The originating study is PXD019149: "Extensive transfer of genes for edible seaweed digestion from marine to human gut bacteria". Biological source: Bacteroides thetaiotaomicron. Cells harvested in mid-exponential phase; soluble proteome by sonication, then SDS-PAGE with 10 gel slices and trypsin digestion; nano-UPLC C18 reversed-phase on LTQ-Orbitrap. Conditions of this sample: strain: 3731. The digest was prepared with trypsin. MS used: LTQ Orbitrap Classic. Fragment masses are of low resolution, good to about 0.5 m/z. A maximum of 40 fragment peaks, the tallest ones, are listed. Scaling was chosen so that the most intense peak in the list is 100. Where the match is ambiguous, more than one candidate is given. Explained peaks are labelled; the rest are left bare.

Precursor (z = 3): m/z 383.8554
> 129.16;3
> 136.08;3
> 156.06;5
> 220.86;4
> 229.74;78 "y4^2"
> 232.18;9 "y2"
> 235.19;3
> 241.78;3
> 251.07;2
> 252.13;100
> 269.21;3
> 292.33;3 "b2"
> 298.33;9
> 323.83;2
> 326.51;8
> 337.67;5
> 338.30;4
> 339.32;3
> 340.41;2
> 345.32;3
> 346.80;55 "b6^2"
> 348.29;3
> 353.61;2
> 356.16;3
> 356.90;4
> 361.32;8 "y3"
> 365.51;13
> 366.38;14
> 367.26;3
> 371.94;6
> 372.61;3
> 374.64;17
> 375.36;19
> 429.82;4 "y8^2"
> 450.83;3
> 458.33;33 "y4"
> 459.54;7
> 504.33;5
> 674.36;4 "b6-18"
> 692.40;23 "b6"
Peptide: YKVEGDPEGR (prob. 90%)
Chemical formula: C49H76N14O18
Monoisotopic mass: 1148.5462 Da
Intensity explained: 45%
Cleavages seen: 4 of 9
Organism: Bacteroides thetaiotaomicron
Neutral mass: 1148.544 Da
Stretches of unproven order: Y1-K2, V3-D6, G9-R10